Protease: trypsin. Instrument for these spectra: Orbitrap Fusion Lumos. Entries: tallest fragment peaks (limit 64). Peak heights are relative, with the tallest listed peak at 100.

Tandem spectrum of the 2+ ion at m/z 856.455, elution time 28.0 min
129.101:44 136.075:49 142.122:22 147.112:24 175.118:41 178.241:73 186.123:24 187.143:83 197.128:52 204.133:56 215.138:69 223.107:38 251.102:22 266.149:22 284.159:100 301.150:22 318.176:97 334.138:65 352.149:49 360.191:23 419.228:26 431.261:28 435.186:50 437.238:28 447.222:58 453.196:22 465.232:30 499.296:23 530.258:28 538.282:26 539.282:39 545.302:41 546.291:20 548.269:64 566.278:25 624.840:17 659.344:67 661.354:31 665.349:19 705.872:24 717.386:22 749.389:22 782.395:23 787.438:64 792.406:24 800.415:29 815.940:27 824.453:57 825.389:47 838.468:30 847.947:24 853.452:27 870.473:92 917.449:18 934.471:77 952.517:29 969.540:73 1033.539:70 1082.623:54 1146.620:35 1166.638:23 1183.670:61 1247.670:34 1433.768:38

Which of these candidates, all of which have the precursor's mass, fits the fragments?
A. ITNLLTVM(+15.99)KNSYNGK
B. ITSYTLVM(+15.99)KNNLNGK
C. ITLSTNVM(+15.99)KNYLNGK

The answer is B. Counting the matched b and y ions gives 5 for A, 16 for B and 6 for C.

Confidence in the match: secure
Interpreted peaks:
129.10	y1-H2O
136.08	immonium Y
147.11	y1
186.12	y2-H2O
187.14	a2
197.13	b2-H2O
204.13	y2
215.14	b2
223.11	internal-SY-CO
251.10	internal-SY
284.16	b3-H2O
301.15	y3-NH3
318.18	y3
334.14	internal-TSY-H2O
352.15	internal-TSY
360.19	internal-LVM(+15.99)
431.26	y4
437.24	a4
447.22	b4-H2O
453.20	internal-TSYT
465.23	b4
538.28	a5
545.30	y5
548.27	b5-H2O
566.28	b5
659.34	y6
661.35	b6-H2O
705.87	y12++
717.39	y13-CH4SO++
749.39	y13++
787.44	y7
824.45	parent-CH4SO++
847.95	parent-NH3++
870.47	y8-CH4SO
917.45	y8-NH3
934.47	y8
969.54	y9-CH4SO
1033.54	y9
1082.62	y10-CH4SO
1146.62	y10
1183.67	y11-CH4SO
1247.67	y11
1433.77	y13-CH4SO